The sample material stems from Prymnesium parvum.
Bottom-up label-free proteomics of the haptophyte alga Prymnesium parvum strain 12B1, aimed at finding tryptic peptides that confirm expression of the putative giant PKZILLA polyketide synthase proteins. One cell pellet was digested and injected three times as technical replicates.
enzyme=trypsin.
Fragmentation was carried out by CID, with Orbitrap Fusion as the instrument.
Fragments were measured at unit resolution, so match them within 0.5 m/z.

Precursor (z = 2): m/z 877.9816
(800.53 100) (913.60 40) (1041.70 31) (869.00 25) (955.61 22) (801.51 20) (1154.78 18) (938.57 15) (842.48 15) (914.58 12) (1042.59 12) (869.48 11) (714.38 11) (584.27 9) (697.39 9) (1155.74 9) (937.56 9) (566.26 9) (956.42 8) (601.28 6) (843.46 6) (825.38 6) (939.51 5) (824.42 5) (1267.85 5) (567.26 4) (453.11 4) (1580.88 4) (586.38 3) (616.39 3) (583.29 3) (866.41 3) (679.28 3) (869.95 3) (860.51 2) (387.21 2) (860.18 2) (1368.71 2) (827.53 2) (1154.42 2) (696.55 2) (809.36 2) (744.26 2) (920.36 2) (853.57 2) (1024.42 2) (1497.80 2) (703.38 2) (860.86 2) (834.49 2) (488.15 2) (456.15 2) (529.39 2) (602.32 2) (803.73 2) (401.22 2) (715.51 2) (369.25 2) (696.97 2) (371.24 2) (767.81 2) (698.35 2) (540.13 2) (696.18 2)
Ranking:
1. QEETLLQLPSSQLIR, 99%
PTMs: none
Molecular formula: C76H131N21O26
Monoisotopic mass: 1753.9574 Da
Precursor mass error: -5.0 ppm
Explained intensity: 83%
Bond coverage: 10 of 14
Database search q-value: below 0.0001
Protein match: PCI domain-containing protein (AB1Y20_017529, A0AB34JLI8)
Location: 240-254
Species: Prymnesium parvum
Measured neutral mass: 1753.949 Da
Residues the ladder does not order: Q1-E2, P9-S10, Q12-I14
Assigned peaks: 387.21 [b3+], 529.39 [y4+], 583.29 [b5-H2O+], 584.27 [b5-NH3+], 601.28 [b5+], 602.32 [b5+ 13C], 616.39 [y5+], 696.55 [b6-H2O+], 697.39 [b6-NH3+], 698.35 [b6-NH3+ 13C], 714.38 [b6+], 715.51 [b6+ 13C], 800.53 [y7+], 801.51 [y7+ 13C], 824.42 [b7-H2O+], 825.38 [b7-NH3+], 842.48 [b7+], 843.46 [b7+ 13C], 869.00 [parent-H2O++], 913.60 [y8+], 914.58 [y8+ 13C], 937.56 [b8-H2O+], 938.57 [b8-NH3+], 939.51 [b8-NH3+ 13C], 955.61 [b8+], 956.42 [b8+ 13C], 1041.70 [y9+], 1042.59 [y9+ 13C], 1154.78 [y10+], 1155.74 [y10+ 13C], 1267.85 [y11+], 1497.80 [y13+], 1580.88 [b14+]